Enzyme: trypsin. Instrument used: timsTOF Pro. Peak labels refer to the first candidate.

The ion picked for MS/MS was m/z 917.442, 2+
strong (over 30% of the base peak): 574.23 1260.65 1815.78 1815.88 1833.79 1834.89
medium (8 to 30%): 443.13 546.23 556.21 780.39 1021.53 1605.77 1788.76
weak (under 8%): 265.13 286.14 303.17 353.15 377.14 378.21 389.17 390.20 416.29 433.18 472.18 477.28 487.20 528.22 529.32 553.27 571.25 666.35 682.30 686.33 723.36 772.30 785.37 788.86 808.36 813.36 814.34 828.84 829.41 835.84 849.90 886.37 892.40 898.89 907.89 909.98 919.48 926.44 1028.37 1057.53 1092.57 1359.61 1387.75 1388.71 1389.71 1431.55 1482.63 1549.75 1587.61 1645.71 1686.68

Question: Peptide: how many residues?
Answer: It has 19 residues.

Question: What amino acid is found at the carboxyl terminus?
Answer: That is lysine (K).

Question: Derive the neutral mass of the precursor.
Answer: 1832.869 Da, where the mass equals 2 times (m/z − 1.00728).

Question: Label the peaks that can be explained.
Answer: 286.14 = b3, 390.20 = y4, 546.23 = a6, 553.27 = y5, 556.21 = b6-H2O, 574.23 = b6, 666.35 = y6, 723.36 = y7, 780.39 = y8, 813.36 = b9, 926.44 = b10, 1021.53 = y10, 1092.57 = y11, 1260.65 = y13, 1388.71 = y15, 1389.71 = y15 13C, 1605.77 = y17

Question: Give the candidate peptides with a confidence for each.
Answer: DLGC(+57.02)GAPAALQGGLYGEGK
How sure: 99%

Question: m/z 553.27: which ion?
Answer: The ion y5 gives the peak at m/z 553.27; it corresponds to the last 5 residues (YGEGK), charge 1+.

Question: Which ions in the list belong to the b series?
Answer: b3, b6, b9 and b10.

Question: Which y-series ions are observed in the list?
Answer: y4, y5, y6, y7, y8, y10, y11, y13, y15 and y17.